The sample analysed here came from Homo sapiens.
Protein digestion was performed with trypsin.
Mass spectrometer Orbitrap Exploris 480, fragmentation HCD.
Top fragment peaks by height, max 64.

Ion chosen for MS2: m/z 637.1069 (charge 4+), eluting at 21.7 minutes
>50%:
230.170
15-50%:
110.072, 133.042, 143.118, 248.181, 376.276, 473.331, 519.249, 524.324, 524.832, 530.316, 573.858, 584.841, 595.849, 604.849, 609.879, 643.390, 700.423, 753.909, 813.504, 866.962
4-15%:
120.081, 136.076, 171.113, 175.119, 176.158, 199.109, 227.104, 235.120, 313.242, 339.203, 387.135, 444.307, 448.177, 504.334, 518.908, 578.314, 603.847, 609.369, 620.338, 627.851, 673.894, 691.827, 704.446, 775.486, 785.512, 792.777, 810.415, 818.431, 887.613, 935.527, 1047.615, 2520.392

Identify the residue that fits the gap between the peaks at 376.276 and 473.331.
The separation is 97.055, consistent with proline (P) at residue mass 97.053.

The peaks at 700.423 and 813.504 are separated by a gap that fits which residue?
They sit 113.081 apart, and that matches leucine or isoleucine (L/I) (residue mass 113.084).

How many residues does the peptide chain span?
Peptide length = 17 residues.

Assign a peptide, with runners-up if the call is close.
AVGDK[+229.1629]LPEC[+57.0215]EAVC[+57.0215]GK[+229.1629]PK[+229.1629]
Assignment confidence: 0.99

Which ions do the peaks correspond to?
{"intact tag": 230.170, "y2": 473.331, "a2": 143.118, "y1": 376.276, "y11++": 866.962, "internal-GDK[+229.1629]": 530.316, "y9++": 753.909, "y5++": 524.324, "b5": 700.423, "y6++": 573.858, "b6": 813.504, "immonium C(cam)": 133.042, "y7++": 609.369, "y4++": 444.307, "internal-PEC[+57.0215]": 387.135, "y11+++": 578.314, "a6": 785.512, "y4": 887.613, "y8++": 673.894, "y10++": 818.431, "b2": 171.113}

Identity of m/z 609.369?
The peak at m/z 609.369 is y7++: the last 7 residues (AVCGKPK), charge 2+.

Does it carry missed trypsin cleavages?
1 in total, after K5.